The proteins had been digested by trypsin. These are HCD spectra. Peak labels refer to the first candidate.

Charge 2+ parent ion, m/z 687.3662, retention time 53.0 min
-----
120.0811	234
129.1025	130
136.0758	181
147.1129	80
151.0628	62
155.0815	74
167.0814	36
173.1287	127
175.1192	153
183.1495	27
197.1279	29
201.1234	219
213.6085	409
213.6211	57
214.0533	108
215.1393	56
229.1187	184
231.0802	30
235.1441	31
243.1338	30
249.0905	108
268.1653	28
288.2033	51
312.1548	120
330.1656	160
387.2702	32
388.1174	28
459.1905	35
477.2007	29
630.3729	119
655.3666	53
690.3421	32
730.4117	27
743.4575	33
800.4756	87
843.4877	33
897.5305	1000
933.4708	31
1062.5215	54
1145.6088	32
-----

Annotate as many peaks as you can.
* 155.0815 = int PG
* 175.1192 = y1
* 201.1234 = a2
* 229.1187 = b2
* 231.0802 = int TM(+15.99)-H2O
* 249.0905 = int TM(+15.99)
* 268.1653 = int PGL
* 288.2033 = y2
* 312.1548 = b3-H2O
* 330.1656 = b3
* 387.2702 = y3
* 459.1905 = b4-H2O
* 477.2007 = b4
* 630.3729 = y5
* 655.3666 = precursor-CH4SO++
* 743.4575 = y6
* 800.4756 = y7
* 897.5305 = y8
* 1145.6088 = y10

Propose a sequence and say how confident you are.
- VETM(+15.99)PGLGWVLR: 99%

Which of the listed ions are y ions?
y1, y2, y3, y5, y6, y7, y8 and y10.

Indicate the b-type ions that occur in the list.
b2, b3 and b4.

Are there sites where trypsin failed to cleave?
Zero missed sites.